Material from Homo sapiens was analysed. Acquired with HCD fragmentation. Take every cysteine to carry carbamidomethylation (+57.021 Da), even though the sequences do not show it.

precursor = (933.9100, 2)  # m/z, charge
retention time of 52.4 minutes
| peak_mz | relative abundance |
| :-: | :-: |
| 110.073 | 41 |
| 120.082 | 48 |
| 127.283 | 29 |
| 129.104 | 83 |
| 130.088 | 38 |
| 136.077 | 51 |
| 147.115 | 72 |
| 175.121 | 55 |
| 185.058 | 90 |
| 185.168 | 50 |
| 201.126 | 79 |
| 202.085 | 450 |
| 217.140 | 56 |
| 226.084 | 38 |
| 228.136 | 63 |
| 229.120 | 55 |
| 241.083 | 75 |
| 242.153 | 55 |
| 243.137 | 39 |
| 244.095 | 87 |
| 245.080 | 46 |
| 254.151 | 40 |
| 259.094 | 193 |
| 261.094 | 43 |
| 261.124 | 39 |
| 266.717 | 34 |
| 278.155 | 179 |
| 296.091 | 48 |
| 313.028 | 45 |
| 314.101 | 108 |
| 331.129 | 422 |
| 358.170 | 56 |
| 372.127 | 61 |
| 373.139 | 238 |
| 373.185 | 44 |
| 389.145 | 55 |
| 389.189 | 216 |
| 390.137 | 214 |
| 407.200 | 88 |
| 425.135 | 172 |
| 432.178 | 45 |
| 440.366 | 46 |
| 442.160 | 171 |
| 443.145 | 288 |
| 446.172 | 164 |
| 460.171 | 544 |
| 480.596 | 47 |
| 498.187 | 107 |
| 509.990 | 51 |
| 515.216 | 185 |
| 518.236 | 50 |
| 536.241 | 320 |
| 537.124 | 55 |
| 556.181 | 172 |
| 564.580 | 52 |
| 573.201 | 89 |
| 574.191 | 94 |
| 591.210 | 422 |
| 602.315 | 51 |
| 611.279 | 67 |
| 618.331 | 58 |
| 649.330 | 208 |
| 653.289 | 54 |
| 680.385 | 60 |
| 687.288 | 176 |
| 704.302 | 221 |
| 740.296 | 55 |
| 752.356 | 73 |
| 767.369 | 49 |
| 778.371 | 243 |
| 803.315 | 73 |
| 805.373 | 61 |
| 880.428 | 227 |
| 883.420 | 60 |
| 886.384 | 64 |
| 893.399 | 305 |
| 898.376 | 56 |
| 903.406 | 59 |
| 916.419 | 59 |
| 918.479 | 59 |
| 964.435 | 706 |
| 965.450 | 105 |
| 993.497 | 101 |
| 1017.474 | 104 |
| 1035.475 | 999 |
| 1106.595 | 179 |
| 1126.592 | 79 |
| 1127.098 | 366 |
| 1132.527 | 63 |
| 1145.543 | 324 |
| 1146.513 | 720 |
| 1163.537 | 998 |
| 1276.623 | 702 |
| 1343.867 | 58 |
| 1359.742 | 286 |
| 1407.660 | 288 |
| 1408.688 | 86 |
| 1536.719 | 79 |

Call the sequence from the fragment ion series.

The precursor sits at m/z 933.9100 with charge 2+, so the neutral mass is 1865.805 Da.

y series, reading in from the C-terminus, initial value water plus a proton (19.018):
y1 147.115: +128.097 = K
y2 278.155: +131.040 = M
y3 407.200: +129.045 = E
y4 536.241: +129.041 = E
y5 649.330: +113.089 = L/I
y6 778.371: +129.041 = E
y7 893.399: +115.028 = D
y8 964.435: +71.036 = A
y9 1035.475: +71.040 = A
y10 1163.537: +128.062 = Q
y11 1276.623: +113.086 = L/I
y12 1407.660: +131.037 = M
y13 1536.719: +129.059 = E
Gap from the last y ion to MH+: 330.09 = unidentified residues

b series, read from the N-terminus, beginning at a proton (1.007):
b2 202.085: +201.078 = a gap (could be N + S, in either order)
b3 331.129: +129.044 = E
b4 460.171: +129.042 = E
b5 591.210: +131.039 = M
b6 704.302: +113.092 = L/I
b8 903.406: +199.104 = a gap (could be A + Q, in either order)

What the steps support is <gap 201.078>EEMLQAADELEEMK; they leave the rest open. Leu and Ile weigh the same, so both are written L.

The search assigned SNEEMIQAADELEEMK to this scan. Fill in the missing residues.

Gap 201.078 -> SN (201.075)
Its calculated mass is 1865.802 Da, and the precursor gives 1865.805.

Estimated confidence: almost certain, 99%
Fragment ions: y_1-18 at 129.104, y_1-17 at 130.088, y_1 at 147.115, b_2-17 at 185.058, b_2 at 202.085, internal NE-18 at 226.084, internal EE-18 at 241.083, internal IQ at 242.153, internal EL at 243.137, internal NE at 244.095, internal DE at 245.080, internal EE at 259.094, internal EM at 261.094, y_2 at 278.155, b_3-17 at 314.101, b_3 at 331.129, internal EEM-18 at 372.127, internal NEE at 373.139, y_3-18 at 389.189, internal EEM at 390.137, y_3 at 407.200, a_4 at 432.178, b_4-18 at 442.160, b_4-17 at 443.145, b_4 at 460.171, y_9^2 at 518.236, y_4 at 536.241, b_5-18 at 573.201, b_5-17 at 574.191, b_5 at 591.210, y_5 at 649.330, b_6 at 704.302, y_6 at 778.371, y_7 at 893.399, b_8 at 903.406, y_8 at 964.435, y_9-18 at 1017.474, y_9 at 1035.475, y_10-17 at 1146.513, y_10 at 1163.537, y_11 at 1276.623, y_12 at 1407.660, y_13 at 1536.719